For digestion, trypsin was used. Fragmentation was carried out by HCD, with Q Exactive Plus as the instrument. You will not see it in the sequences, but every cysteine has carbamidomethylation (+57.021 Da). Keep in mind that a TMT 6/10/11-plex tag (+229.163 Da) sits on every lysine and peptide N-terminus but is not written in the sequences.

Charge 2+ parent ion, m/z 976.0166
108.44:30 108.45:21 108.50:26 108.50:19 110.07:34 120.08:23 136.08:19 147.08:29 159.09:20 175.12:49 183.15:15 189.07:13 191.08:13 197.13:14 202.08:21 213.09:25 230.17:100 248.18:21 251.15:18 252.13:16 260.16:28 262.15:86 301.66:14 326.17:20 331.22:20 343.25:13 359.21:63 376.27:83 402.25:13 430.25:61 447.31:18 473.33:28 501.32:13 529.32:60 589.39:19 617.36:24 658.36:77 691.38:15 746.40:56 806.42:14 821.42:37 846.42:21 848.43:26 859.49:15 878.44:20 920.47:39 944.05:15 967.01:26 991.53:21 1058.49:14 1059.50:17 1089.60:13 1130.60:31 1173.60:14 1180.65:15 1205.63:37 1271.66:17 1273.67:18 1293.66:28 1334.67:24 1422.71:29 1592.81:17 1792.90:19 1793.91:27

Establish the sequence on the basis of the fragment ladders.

The precursor at m/z 976.0166 with charge 2+ has a neutral mass of 1950.019 Da.

y ions read from the C-terminal end; the starting point is water plus a proton (19.018):
y1 175.12: +156.10 = R
y2 262.15: +87.03 = S
y 617.36: +355.21 = residues not identified by this step
y 746.40: +129.04 = E
y 1130.60: +384.20 = residues not identified by this step
y 1293.66: +163.06 = Y
y 1422.71: +129.05 = E
y 1592.81: +170.10 = a gap that may be A + V, or G + L/I (this step gives no order)
From the last y ion up to MH+: 358.22 = E with the terminal +229.16

b series from the N-terminal end, starting value H+ (1.007):
b1 359.21: +358.20 = E with the terminal +229.16
b2 430.25: +71.04 = A
b3 529.32: +99.07 = V
b4 658.36: +129.04 = E
b5 821.42: +163.06 = Y
b6 878.44: +57.02 = G
b7 991.53: +113.09 = L/I
b9 1205.63: +214.10 = a gap that may be D + V (this step gives no order)
b10 1334.67: +129.04 = E

Partial sequence: EAVEYGL[gap 214.10]E[gap 355.21]SR. Mass does not tell L from I, so L stands for either.

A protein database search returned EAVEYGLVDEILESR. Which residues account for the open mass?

- VD: calculated 214.095, observed 214.10
- ILE: calculated 355.211, observed 355.21
Its calculated mass is 1950.015 Da, and the precursor gives 1950.019.

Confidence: almost certain
Annotation:
- Imm-Y, 136.08
- y1, 175.12
- cleaved tag, 230.17
- y2, 262.15
- a1, 331.22
- b1, 359.21
- a2, 402.25
- b2, 430.25
- a3, 501.32
- b3, 529.32
- y5, 617.36
- b4, 658.36
- y6, 746.40
- b5, 821.42
- b6, 878.44
- prec-H2O^2, 967.01
- b7, 991.53
- y10, 1130.60
- b9, 1205.63
- y11, 1293.66
- b10, 1334.67
- y12, 1422.71
- y14, 1592.81